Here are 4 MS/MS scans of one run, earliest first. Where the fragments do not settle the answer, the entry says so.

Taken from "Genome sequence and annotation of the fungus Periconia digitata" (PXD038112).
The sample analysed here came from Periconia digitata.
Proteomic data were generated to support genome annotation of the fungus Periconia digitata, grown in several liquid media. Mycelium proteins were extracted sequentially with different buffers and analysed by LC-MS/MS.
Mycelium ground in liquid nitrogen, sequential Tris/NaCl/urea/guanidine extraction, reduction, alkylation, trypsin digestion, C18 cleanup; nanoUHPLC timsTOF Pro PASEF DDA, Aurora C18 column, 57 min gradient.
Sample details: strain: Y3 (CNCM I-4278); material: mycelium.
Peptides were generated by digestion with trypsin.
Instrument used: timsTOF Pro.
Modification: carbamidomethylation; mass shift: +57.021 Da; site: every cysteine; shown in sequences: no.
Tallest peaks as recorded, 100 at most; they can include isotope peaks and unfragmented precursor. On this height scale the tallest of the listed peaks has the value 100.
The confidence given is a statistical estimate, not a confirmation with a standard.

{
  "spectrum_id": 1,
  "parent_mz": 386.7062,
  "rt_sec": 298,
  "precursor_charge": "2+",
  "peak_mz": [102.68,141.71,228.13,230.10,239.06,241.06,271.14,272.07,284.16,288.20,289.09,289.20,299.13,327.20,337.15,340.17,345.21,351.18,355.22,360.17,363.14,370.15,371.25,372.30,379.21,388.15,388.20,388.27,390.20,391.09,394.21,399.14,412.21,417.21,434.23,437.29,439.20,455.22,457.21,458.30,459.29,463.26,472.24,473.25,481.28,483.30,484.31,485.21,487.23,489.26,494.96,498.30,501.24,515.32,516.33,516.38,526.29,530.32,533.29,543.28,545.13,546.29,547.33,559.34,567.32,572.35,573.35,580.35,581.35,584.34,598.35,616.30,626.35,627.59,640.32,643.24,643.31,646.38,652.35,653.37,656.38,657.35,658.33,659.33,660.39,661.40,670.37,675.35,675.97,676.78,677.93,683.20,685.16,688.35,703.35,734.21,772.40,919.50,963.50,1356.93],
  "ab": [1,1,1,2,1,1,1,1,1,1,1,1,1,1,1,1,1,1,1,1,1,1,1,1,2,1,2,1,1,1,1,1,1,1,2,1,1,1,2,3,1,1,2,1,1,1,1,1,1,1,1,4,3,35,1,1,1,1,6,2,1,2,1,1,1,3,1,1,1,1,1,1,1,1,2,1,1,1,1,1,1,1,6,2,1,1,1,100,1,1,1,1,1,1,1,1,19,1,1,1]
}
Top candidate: not identified

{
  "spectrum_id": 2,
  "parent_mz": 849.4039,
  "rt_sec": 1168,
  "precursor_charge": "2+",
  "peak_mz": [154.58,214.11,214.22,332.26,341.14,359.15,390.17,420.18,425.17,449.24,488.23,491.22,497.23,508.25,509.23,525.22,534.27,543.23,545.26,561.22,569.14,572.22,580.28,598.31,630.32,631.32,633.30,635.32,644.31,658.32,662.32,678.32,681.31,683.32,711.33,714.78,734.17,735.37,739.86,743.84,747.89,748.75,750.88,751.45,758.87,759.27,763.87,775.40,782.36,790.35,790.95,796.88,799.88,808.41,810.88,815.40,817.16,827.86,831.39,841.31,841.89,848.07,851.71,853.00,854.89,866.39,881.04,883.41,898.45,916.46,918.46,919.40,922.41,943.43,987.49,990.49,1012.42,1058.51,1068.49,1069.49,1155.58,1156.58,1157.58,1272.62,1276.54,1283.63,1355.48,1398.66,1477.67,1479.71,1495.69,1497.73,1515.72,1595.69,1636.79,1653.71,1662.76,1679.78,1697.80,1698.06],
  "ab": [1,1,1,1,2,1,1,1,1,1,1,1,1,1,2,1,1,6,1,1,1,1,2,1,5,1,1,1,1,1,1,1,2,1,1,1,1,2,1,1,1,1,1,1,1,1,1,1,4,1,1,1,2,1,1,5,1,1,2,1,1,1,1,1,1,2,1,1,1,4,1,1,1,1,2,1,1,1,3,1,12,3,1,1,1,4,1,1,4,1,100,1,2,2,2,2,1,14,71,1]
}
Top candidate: no peptide assigned

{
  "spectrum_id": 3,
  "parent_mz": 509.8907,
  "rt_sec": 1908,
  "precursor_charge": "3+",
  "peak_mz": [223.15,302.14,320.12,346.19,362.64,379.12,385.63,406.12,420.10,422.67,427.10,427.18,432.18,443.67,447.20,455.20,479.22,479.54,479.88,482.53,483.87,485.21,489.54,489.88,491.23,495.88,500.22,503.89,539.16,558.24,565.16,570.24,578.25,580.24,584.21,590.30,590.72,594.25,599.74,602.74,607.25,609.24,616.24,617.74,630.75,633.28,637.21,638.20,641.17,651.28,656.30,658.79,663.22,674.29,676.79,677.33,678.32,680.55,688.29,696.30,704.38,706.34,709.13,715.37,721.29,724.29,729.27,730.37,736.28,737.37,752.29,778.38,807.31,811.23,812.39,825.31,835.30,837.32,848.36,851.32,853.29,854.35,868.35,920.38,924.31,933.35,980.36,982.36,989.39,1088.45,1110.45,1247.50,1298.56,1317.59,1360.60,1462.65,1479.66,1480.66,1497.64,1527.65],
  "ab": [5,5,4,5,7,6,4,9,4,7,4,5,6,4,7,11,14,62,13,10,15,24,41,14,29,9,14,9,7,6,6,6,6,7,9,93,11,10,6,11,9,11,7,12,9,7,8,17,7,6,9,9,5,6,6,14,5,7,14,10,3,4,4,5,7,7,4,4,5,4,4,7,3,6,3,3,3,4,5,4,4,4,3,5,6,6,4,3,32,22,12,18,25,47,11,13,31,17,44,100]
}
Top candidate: unassigned

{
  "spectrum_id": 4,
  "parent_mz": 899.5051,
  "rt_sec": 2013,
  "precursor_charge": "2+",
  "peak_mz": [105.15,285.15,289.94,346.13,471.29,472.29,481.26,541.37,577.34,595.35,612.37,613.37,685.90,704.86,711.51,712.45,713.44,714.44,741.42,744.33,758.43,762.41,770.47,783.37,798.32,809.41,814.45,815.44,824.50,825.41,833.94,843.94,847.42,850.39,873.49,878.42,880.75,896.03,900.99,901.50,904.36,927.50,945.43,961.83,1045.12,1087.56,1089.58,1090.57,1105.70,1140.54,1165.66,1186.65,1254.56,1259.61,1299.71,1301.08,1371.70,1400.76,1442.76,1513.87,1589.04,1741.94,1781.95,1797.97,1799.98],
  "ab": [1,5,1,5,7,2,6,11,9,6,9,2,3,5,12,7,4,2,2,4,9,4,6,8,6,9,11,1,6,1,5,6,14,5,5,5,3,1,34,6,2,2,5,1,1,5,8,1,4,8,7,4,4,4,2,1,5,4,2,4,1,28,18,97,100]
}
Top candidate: LGNITLVSENESLAPLK
Chance of being right: 0.90
Molecular formula: C79H136N20O27
Calculated mass: 1796.9884 Da
Error: +4.0 ppm
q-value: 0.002
Peaks accounted for: 541.37 [y5]; 1087.56 [y10]; 1186.65 [y11]; 1299.71 [y12]; 1400.76 [y13]; 1513.87 [y14]; 814.45 [y15++]; 612.37 [b6]; 927.50 [b9]; 833.94 [y16-H2O++]; 595.35 [b6-NH3]